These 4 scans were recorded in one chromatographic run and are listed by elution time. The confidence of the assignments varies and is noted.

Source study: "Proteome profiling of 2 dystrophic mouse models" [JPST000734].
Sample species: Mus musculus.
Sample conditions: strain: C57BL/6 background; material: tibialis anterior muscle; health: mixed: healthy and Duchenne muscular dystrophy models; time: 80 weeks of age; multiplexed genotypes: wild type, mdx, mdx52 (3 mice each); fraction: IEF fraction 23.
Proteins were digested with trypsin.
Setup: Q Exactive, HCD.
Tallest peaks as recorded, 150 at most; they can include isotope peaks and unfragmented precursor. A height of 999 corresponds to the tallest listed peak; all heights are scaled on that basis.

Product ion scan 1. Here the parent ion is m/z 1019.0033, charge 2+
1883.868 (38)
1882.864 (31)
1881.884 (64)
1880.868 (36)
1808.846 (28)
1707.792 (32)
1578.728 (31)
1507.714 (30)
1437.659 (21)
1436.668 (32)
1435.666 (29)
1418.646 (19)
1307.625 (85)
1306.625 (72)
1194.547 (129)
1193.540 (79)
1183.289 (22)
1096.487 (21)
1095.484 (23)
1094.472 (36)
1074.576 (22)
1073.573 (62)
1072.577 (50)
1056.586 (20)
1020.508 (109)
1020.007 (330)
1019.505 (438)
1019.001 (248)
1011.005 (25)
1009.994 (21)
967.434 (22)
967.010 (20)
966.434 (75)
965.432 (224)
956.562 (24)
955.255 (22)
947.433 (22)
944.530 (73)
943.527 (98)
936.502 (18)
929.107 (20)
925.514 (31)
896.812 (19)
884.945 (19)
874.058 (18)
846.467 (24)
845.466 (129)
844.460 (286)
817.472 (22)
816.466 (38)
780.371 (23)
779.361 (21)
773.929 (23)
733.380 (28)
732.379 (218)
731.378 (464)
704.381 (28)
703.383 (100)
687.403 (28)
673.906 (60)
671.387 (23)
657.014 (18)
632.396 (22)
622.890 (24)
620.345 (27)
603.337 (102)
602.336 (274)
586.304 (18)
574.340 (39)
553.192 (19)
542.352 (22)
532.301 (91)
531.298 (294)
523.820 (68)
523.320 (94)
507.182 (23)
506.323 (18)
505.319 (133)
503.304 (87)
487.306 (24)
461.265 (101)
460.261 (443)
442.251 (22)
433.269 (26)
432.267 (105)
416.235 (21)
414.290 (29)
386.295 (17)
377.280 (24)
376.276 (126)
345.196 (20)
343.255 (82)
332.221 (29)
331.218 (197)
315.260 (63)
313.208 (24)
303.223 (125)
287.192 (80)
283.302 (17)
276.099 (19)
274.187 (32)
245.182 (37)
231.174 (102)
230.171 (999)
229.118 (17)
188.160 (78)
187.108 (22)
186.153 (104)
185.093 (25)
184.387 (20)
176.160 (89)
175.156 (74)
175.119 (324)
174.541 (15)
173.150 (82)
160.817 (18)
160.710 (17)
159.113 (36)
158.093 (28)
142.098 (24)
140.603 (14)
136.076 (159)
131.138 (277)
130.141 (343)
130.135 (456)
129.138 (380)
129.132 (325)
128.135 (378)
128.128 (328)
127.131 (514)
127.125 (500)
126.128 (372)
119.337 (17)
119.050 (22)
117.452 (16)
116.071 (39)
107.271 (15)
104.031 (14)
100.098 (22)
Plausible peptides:
1. (tmt)-TEAAEIVEGED(-h2o)SAYSVR (60%)
2. (tmt)-TEAAEIVEGEDS(-h2o)AYSVR (10%)
3. (tmt)-TEAAEIVEGEDSAYS(-h2o)VR (10%)
Organism: Mus musculus
Observed mass: 2035.992 Da
Fragment assignments, assuming the first: 175.119 is y1 +R, 274.187 is y2 +V, 779.361 is y7, 965.432 is y9 +GE, 1094.472 is y10 +E, 1193.540 is y11 +V, 1306.625 is y12 +I, 1435.666 is y13 +E, 331.218 is b1 +(tmt)-T, 460.261 is b2 +E, 531.298 is b3 +A, 602.336 is b4 +A, 731.378 is b5 +E, 844.460 is b6 +I, 943.527 is b7 +V, 1072.577 is b8 +E, 158.093 is y1-NH3, 947.433 is y9-H2O, 1418.646 is y13-NH3, 780.371 is y15-H2O++, 442.251 is b2-H2O, 925.514 is b7-H2O, 303.223 is a1, 432.267 is a2, 503.304 is a3, 574.340 is a4, 703.383 is a5, 816.466 is a6, 1009.994 is p-H2O++, 1019.001 is p++, 159.113 is SV-CO internal, 187.108 is SV internal, 229.118 is VE internal, 136.076 is imm. Y, 230.171 is whole tag, 126.128 is tag reporter, 127.125 is tag reporter, 127.131 is tag reporter, 128.128 is tag reporter, 128.135 is tag reporter, 129.132 is tag reporter, 129.138 is tag reporter, 130.135 is tag reporter, 130.141 is tag reporter, 131.138 is tag reporter, 231.174 is whole tag 13C, 332.221 is b1 13C, 433.269 is a2 13C, 461.265 is b2 13C, 532.301 is b3 13C, 603.337 is b4 13C, 704.381 is a5 13C, 732.379 is b5 13C, 733.380 is b5 13C2, 817.472 is a6 13C, 845.466 is b6 13C, 846.467 is b6 13C2, 944.530 is b7 13C, 966.434 is y9 13C, 967.434 is y9 13C2, 1019.505 is p++ 13C, 1020.007 is p++ 13C2, 1020.508 is p++ 13C3, 1073.573 is b8 13C, 1074.576 is b8 13C2, 1095.484 is y10 13C, 1096.487 is y10 13C2, 1307.625 is y12 13C, 1436.668 is y13 13C

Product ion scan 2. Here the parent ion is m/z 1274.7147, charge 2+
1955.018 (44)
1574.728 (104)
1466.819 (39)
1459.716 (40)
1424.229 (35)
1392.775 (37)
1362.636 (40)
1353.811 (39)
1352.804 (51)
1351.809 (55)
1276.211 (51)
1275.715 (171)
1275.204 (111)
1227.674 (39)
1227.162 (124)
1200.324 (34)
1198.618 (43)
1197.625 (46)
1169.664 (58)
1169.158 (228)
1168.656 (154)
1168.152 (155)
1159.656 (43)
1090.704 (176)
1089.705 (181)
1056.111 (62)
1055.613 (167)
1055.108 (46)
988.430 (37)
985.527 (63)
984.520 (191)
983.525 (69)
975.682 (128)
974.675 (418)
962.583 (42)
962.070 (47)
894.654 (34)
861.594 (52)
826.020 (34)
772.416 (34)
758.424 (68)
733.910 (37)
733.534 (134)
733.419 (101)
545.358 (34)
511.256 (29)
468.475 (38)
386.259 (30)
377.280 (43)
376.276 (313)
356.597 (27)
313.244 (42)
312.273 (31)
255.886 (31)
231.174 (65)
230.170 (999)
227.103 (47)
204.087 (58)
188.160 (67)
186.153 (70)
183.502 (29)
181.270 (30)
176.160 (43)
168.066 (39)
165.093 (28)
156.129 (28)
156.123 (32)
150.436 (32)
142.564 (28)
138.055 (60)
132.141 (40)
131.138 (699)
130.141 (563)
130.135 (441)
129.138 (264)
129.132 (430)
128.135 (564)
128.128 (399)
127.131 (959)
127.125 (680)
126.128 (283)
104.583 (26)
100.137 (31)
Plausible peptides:
1. (tmt)-IPEGEK(succ)VDFDDIQK(tmt)K(tmt) (85%)
Error: +4.2 ppm
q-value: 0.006
Organism: Mus musculus
Observed mass: 2547.415 Da
Fragment assignments: 376.276 is y1 +K(tmt), 733.534 is y2 +K(tmt), 861.594 is y3 +Q, 974.675 is y4 +I, 1089.705 is y5 +D, 1351.809 is y7 +FD, 1466.819 is y8 +D, 733.910 is y8++, 983.525 is b6, 1197.625 is b8 +VD, 1459.716 is b10 +FD, 230.170 is whole tag, 126.128 is tag reporter, 127.125 is tag reporter, 127.131 is tag reporter, 128.128 is tag reporter, 128.135 is tag reporter, 129.132 is tag reporter, 129.138 is tag reporter, 130.135 is tag reporter, 130.141 is tag reporter, 131.138 is tag reporter, 132.141 is tag reporter 13C, 231.174 is whole tag 13C, 377.280 is y1 13C, 975.682 is y4 13C, 1090.704 is y5 13C, 1198.618 is b8 13C, 1352.804 is y7 13C, 1353.811 is y7 13C2

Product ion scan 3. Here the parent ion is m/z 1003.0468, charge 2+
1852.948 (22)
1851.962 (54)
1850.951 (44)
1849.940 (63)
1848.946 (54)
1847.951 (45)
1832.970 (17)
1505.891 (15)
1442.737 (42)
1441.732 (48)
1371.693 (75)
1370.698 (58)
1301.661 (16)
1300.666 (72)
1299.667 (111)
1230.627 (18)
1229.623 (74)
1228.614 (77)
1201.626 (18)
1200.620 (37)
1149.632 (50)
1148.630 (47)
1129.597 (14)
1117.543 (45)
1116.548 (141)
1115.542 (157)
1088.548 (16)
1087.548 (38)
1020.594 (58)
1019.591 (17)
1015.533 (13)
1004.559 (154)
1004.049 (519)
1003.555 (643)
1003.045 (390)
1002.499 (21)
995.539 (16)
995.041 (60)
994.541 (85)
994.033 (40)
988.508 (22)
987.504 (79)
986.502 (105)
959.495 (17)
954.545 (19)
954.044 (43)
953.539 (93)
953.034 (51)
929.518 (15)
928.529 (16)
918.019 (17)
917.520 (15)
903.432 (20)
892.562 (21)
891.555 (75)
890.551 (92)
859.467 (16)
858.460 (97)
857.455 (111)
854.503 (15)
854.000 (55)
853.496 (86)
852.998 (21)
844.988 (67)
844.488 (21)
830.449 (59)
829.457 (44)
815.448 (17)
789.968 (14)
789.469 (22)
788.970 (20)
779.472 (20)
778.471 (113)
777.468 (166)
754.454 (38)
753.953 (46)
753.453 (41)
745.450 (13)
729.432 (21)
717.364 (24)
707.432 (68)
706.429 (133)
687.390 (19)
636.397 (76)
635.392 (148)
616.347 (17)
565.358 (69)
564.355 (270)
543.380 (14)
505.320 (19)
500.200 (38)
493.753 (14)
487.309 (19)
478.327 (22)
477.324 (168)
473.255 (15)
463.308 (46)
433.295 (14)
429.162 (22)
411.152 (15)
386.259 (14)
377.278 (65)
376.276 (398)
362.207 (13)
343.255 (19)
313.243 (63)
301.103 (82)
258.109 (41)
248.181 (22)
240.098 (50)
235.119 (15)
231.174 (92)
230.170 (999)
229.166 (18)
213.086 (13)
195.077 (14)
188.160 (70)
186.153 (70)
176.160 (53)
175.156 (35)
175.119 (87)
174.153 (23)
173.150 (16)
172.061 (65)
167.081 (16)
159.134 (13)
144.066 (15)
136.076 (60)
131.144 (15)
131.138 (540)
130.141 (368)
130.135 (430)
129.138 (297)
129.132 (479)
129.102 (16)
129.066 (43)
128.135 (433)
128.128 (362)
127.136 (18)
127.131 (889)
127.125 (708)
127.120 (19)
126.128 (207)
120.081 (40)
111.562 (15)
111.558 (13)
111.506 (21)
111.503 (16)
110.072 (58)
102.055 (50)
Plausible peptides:
1. (tmt)-AEQAK(succ)EEIAAASTK(tmt) (90%)
Error: +0.5 ppm
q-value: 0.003
Organism: Mus musculus
Observed mass: 2004.079 Da
Fragment assignments: 376.276 is y1 +K(tmt), 477.324 is y2 +T, 564.355 is y3 +S, 635.392 is y4 +A, 706.429 is y5 +A, 777.468 is y6 +A, 890.551 is y7 +I, 1019.591 is y8 +E, 1148.630 is y9 +E, 857.455 is b5, 986.502 is b6 +E, 1115.542 is b7 +E, 1228.614 is b8 +I, 1299.667 is b9 +A, 1370.698 is b10 +A, 1441.732 is b11 +A, 829.457 is a5, 1087.548 is a7, 994.033 is p-H2O++, 994.541 is p-NH3++, 1003.045 is p++, 102.055 is imm. E, 230.170 is whole tag, 126.128 is tag reporter, 127.120 is tag reporter, 127.125 is tag reporter, 127.131 is tag reporter, 127.136 is tag reporter, 128.128 is tag reporter, 128.135 is tag reporter, 129.132 is tag reporter, 129.138 is tag reporter, 130.135 is tag reporter, 130.141 is tag reporter, 131.138 is tag reporter, 131.144 is tag reporter, 231.174 is whole tag 13C, 377.278 is y1 13C, 478.327 is y2 13C, 565.358 is y3 13C, 636.397 is y4 13C, 707.432 is y5 13C, 778.471 is y6 13C, 779.472 is y6 13C2, 858.460 is b5 13C, 859.467 is b5 13C2, 891.555 is y7 13C, 892.562 is y7 13C2, 987.504 is b6 13C, 988.508 is b6 13C2, 995.041 is p-NH3++ 13C, 995.539 is p-NH3++ 13C2, 1003.555 is p++ 13C, 1004.049 is p++ 13C2, 1004.559 is p++ 13C3, 1088.548 is a7 13C, 1116.548 is b7 13C, 1117.543 is b7 13C2, 1149.632 is y9 13C, 1229.623 is b8 13C, 1230.627 is b8 13C2, 1300.666 is b9 13C, 1301.661 is b9 13C2, 1371.693 is b10 13C, 1442.737 is b11 13C

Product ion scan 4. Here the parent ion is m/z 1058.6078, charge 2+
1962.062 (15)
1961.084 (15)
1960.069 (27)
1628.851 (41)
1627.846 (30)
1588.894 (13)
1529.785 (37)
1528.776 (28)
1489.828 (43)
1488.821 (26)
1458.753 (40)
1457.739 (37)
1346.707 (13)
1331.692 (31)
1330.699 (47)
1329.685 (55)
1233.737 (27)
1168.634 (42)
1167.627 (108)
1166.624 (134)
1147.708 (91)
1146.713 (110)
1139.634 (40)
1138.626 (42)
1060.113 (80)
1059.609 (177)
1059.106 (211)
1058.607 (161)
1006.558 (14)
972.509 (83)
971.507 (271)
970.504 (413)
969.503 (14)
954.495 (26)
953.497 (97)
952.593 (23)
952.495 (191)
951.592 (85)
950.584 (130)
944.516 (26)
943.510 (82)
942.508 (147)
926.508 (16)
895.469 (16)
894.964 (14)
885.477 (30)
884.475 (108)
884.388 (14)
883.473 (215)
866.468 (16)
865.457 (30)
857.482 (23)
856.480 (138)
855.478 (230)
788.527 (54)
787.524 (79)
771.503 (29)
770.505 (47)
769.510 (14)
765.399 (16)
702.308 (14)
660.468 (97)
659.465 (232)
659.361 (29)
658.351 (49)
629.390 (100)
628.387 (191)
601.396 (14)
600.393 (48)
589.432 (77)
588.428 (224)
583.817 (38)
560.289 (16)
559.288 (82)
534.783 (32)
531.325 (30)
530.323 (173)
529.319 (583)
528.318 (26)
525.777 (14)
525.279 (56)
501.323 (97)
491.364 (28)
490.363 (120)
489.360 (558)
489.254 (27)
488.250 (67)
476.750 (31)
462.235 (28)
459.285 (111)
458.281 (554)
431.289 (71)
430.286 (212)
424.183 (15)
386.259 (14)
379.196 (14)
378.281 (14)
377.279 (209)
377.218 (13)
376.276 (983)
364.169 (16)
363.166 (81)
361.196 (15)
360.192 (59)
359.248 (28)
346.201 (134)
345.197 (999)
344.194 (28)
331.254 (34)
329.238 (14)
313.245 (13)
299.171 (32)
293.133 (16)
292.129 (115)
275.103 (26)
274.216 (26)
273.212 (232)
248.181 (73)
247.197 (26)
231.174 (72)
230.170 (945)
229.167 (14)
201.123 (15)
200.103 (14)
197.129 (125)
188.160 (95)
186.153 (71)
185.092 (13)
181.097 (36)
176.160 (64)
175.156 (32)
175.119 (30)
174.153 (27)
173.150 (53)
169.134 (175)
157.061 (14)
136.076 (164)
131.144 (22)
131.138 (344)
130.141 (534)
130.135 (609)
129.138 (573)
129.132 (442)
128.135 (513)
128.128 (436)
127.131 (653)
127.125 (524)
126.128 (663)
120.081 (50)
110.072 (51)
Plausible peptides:
1. (tmt)-DLAVD(-h2o)SASPVYQAVIK(tmt) (75%)
2. (tmt)-DLAVDS(-h2o)ASPVYQAVIK(tmt) (15%)
Organism: Mus musculus
Observed mass: 2115.201 Da
Fragment assignments, assuming the first: 376.276 is y1 +K(tmt), 489.360 is y2 +I, 588.428 is y3 +V, 659.465 is y4 +A, 787.524 is y5 +Q, 950.584 is y6 +Y, 1146.713 is y8 +PV, 1233.737 is y9 +S, 1488.821 is y12 +D(-h2o)SA, 345.197 is b1 +(tmt)-D, 458.281 is b2 +L, 529.319 is b3 +A, 628.387 is b4 +V, 883.473 is b7 +D(-h2o)SA, 970.504 is b8 +S, 1166.624 is b10 +PV, 1329.685 is b11 +Y, 1457.739 is b12 +Q, 1528.776 is b13 +A, 1627.846 is b14 +V, 359.248 is y1-NH3, 865.457 is b7-H2O, 952.495 is b8-H2O, 430.286 is a2, 501.323 is a3, 600.393 is a4, 855.478 is a7, 942.508 is a8, 1138.626 is a10, 1058.607 is p++, 169.134 is PV-CO internal, 185.092 is SP internal, 197.129 is PV internal, 200.103 is QA internal, 292.129 is YQ internal, 299.171 is QAV internal, 360.192 is PVY internal, 363.166 is YQA internal, 462.235 is VYQA internal, 488.250 is PVYQ internal, 559.288 is PVYQA internal, 658.351 is PVYQAV internal, 136.076 is imm. Y, 230.170 is whole tag, 126.128 is tag reporter, 127.125 is tag reporter, 127.131 is tag reporter, 128.128 is tag reporter, 128.135 is tag reporter, 129.132 is tag reporter, 129.138 is tag reporter, 130.135 is tag reporter, 130.141 is tag reporter, 131.138 is tag reporter, 131.144 is tag reporter, 231.174 is whole tag 13C, 293.133 is YQ internal 13C, 346.201 is b1 13C, 361.196 is PVY internal 13C, 364.169 is YQA internal 13C, 377.279 is y1 13C, 378.281 is y1 13C2, 431.289 is a2 13C, 459.285 is b2 13C, 489.254 is PVYQ internal 13C, 490.363 is y2 13C, 491.364 is y2 13C2, 530.323 is b3 13C, 531.325 is b3 13C2, 560.289 is PVYQA internal 13C, 589.432 is y3 13C, 601.396 is a4 13C, 629.390 is b4 13C, 659.361 is PVYQAV internal 13C, 660.468 is y4 13C, 788.527 is y5 13C, 856.480 is a7 13C, 857.482 is a7 13C2, 866.468 is b7-H2O 13C, 884.475 is b7 13C, 885.477 is b7 13C2, 943.510 is a8 13C, 944.516 is a8 13C2, 951.592 is y6 13C, 952.593 is y6 13C2, 953.497 is b8-H2O 13C, 954.495 is b8-H2O 13C2, 971.507 is b8 13C, 972.509 is b8 13C2, 1059.106 is p++ 13C, 1059.609 is p++ 13C2, 1060.113 is p++ 13C3, 1139.634 is a10 13C, 1147.708 is y8 13C, 1167.627 is b10 13C, 1168.634 is b10 13C2, 1330.699 is b11 13C, 1331.692 is b11 13C2, 1458.753 is b12 13C, 1489.828 is y12 13C, 1529.785 is b13 13C, 1628.851 is b14 13C